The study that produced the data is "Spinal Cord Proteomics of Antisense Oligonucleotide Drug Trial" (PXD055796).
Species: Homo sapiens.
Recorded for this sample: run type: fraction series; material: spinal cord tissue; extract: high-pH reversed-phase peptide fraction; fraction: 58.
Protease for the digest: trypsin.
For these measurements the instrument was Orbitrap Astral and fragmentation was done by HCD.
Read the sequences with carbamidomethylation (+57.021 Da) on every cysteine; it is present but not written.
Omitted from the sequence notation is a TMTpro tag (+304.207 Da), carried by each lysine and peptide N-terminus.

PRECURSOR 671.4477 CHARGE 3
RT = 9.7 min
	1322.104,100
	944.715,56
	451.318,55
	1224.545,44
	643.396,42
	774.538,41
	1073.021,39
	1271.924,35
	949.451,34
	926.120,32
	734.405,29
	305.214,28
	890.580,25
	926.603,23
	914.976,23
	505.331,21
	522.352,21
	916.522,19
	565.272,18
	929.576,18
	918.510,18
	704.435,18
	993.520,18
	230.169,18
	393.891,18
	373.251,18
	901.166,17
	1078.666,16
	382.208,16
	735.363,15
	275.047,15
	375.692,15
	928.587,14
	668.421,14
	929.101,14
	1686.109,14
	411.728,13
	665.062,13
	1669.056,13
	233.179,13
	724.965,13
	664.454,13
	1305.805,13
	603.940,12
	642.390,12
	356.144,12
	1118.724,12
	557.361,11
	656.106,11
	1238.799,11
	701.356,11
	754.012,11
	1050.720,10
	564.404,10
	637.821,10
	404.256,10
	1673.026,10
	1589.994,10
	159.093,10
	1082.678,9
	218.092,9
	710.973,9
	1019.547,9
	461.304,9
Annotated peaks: y1 +K at 451.318, y2 +L at 564.404, y4 +PL at 774.538, b2 +SL at 505.331, b6 at 1238.799, b7(2+) +P at 668.421, b8(2+) +L at 724.965, intact tag at 305.214
Shortlist: {"SLSTLKPLLK": 0.90}
Elemental formula: C75[13C]21H169N15[15N]6O23; Matched intensity: 15%; Bond coverage: 5 of 9; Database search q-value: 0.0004; Protein: Pyridine nucleotide-disulfide oxidoreductase domain-containing protein 2 (PYROXD2, Q8N2H3); Position in protein: 198-207; Residues whose order the peaks leave open: S1-L2, S3-K6